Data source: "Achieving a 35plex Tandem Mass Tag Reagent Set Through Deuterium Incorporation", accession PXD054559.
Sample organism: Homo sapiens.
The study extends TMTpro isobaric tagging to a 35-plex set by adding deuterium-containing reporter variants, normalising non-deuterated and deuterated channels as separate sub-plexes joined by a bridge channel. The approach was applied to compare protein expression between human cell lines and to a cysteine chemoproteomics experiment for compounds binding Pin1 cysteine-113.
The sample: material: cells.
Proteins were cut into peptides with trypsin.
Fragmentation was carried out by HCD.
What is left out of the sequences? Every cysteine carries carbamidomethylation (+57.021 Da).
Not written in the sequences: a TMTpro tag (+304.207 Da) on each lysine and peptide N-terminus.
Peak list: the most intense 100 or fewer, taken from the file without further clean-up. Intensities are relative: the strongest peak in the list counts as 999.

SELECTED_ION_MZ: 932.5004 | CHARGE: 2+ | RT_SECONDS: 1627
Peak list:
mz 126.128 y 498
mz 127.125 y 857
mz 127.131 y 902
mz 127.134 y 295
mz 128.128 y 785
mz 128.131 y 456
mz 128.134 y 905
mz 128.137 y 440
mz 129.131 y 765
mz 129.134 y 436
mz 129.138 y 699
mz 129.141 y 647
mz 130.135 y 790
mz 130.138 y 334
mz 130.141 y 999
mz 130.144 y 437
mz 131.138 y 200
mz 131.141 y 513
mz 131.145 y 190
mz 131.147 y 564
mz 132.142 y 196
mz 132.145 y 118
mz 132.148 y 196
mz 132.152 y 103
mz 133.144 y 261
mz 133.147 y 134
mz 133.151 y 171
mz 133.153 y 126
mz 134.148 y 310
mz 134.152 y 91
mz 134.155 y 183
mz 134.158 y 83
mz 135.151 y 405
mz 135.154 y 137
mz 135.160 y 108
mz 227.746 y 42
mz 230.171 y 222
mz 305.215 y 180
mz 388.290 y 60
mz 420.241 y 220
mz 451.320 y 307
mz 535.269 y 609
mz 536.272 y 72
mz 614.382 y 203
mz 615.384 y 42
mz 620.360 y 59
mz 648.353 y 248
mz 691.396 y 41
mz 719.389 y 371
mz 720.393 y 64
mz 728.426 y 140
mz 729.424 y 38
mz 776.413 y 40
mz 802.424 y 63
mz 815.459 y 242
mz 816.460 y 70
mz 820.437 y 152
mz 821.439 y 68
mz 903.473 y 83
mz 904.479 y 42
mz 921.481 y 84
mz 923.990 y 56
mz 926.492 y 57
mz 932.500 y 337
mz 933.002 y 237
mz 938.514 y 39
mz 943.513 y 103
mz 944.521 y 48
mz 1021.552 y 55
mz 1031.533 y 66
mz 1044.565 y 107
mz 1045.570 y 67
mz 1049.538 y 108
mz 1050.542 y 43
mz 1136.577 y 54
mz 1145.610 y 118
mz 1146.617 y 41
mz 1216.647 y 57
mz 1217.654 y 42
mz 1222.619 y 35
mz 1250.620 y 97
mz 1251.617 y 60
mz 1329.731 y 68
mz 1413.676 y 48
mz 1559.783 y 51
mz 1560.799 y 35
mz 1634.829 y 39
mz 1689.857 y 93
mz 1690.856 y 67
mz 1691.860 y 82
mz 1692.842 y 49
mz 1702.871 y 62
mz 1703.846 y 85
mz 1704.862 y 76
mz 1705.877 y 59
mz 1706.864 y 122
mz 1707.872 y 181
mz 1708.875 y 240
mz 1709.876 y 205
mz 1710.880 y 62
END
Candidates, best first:
1. DDLATTQSNYK - very high
Elemental formula: C68[13C]14H132N16[15N]4O28
Error: -0.5 ppm
Matched intensity: 91%
Bond coverage: 10 of 10
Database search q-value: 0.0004
Protein match: Centromere-associated protein E (CENPE, Q02224)
Location: 803-813
Protein's organism: Homo sapiens
Order taken from the database: none
Marked peaks: y1 = 451.32, y2 = 614.38, y3 = 728.43, y4 = 815.46, y5 = 943.51, y6 = 1044.57, y7 = 1145.61, y8 = 1216.65, y9 = 1329.73, b1 = 420.24, b2 = 535.27, b3 = 648.35, b4 = 719.39, b5 = 820.44, b6 = 921.48, b7 = 1049.54, b8 = 1136.58, b9 = 1250.62, b10 = 1413.68, y5-NH3 = 926.49, b5-H2O = 802.42, b6-H2O = 903.47, b7-H2O = 1031.53, a3 = 620.36, a4 = 691.40, a7 = 1021.55, a9 = 1222.62, prec-NH3^2+ = 923.99, prec^2+ = 932.50, intact tag = 305.22, tag reporter = 126.13, tag reporter = 127.13, tag reporter = 127.13, tag reporter = 127.13, tag reporter = 128.13, tag reporter = 128.13, tag reporter = 128.13, tag reporter = 128.14, tag reporter = 129.13, tag reporter = 129.13, tag reporter = 129.14, tag reporter = 129.14, tag reporter = 130.14, tag reporter = 130.14, tag reporter = 130.14, tag reporter = 130.14, tag reporter = 131.14, tag reporter = 131.14, tag reporter = 131.15, tag reporter = 131.15, tag reporter = 132.14, tag reporter = 132.15, tag reporter = 132.15, tag reporter = 132.15, tag reporter = 133.14, tag reporter = 133.15, tag reporter = 133.15, tag reporter = 133.15, tag reporter = 134.15, tag reporter = 134.15, tag reporter = 134.16, tag reporter = 134.16, tag reporter = 135.15, tag reporter = 135.15, tag reporter = 135.16, b2 13C = 536.27, y2 13C = 615.38, b4 13C = 720.39, y3 13C = 729.42, y4 13C = 816.46, b5 13C = 821.44, b6-H2O 13C = 904.48, prec^2+ 13C = 933.00, y5 13C = 944.52, y6 13C = 1045.57, b7 13C = 1050.54, y7 13C = 1146.62, y8 13C = 1217.65, b9 13C = 1251.62